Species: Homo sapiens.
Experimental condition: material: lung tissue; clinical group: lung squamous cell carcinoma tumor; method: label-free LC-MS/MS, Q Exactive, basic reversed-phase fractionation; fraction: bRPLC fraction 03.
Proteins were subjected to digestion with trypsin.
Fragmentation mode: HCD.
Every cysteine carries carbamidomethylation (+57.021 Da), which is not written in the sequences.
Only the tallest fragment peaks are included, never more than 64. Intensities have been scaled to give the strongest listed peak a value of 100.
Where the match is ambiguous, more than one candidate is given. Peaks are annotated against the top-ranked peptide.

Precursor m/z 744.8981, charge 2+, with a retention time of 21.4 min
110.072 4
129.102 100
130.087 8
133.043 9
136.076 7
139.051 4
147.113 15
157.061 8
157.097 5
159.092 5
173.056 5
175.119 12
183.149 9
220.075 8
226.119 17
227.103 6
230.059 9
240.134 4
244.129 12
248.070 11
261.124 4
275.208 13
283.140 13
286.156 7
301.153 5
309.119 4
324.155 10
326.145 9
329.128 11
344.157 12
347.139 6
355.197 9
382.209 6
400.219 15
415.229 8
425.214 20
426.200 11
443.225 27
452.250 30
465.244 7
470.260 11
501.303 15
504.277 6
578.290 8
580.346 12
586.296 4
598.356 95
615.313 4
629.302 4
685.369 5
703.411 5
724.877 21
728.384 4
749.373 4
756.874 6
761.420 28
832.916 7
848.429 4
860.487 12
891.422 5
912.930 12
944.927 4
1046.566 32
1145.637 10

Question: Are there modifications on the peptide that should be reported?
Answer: Yes. Modification list: carbamylation on the N-terminus.

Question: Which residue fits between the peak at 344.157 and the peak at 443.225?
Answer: The spacing of 99.068 matches valine (V), whose residue mass is 99.068.

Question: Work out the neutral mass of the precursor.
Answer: (m/z − 1.00728) × 2 = 1487.782 Da.

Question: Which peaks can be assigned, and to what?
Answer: y(1)+ = 147.113 | y(2)+ = 275.208 | y(4)+ = 501.303 | y(5)+ = 598.356 | y(6)+ = 761.420 | y(7)+ = 860.487 | y(8)+ = 1046.566 | y(9)+ = 1145.637 | b(3)+ = 344.157 | b(4)+ = 443.225 | b(5)+ = 629.302 | y(1)-H2O+ = 129.102 | y(1)-NH3+ = 130.087 | y(5)-H2O+ = 580.346 | b(3)-H2O+ = 326.145 | b(4)-H2O+ = 425.214 | b(4)-NH3+ = 426.200 | a(4)+ = 415.229 | PE internal = 227.103 | DK internal = 244.129 | YP internal = 261.124 | VW internal = 286.156 | PPE internal = 324.155 | PEK internal = 355.197 | PPEK internal = 452.250 | Imm-Y = 136.076 | Imm-W = 159.092

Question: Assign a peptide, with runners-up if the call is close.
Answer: (+43.01)-GDKVWVYPPEKK [high, 99%]